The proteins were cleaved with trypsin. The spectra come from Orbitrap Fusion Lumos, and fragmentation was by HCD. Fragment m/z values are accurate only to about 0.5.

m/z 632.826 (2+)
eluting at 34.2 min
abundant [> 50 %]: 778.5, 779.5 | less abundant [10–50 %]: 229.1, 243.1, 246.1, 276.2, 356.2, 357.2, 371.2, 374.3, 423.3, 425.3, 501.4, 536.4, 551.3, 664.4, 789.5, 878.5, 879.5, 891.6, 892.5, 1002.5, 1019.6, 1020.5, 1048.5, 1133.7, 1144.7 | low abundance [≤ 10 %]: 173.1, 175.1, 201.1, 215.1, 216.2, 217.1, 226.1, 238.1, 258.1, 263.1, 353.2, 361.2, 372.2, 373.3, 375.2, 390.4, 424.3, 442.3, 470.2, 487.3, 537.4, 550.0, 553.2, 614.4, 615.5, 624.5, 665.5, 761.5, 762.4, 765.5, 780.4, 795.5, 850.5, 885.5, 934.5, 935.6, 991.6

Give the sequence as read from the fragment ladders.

The precursor ion (m/z 632.826, charge 2+) has a neutral mass of 1263.637 Da.

y ladder as read from the C-terminus, with water plus a proton (19.018) as the base:
y1 175.1: +156.1 = R
y2 276.2: +101.1 = T
y3 423.3: +147.1 = F
y4 536.4: +113.1 = L/I
y5 664.4: +128.0 = K/Q
y6 778.5: +114.1 = N
y7 891.6: +113.1 = L/I
y8 1019.6: +128.0 = K/Q
y9 1133.7: +114.1 = N
Last y ion to whole peptide (MH+): 130.9 = M

b series read N-terminus first; origin at a proton (1.007):
b2 246.1: +245.1 = tentatively M + N, order unknown
b3 374.3: +128.2 = K/Q
b4 487.3: +113.0 = L/I

Answer: the peptide is MNQINQLFTR, with calculated mass 1263.639 Da. The masses do not tell L from I or K from Q, so that choice is not read from the ladders.

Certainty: 99%
Fragment matches: 175.1 (y1), 276.2 (y2), 423.3 (y3), 536.4 (y4), 664.4 (y5), 778.5 (y6), 891.6 (y7), 1019.6 (y8), 1133.7 (y9), 246.1 (b2), 374.3 (b3), 487.3 (b4), 258.1 (y2-H2O), 761.5 (y6-NH3), 1002.5 (y8-NH3), 229.1 (b2-NH3), 356.2 (b3-H2O), 357.2 (b3-NH3), 470.2 (b4-NH3), 375.2 (b3 13C), 424.3 (y3 13C), 537.4 (y4 13C), 665.5 (y5 13C), 779.5 (y6 13C), 892.5 (y7 13C), 1020.5 (y8 13C)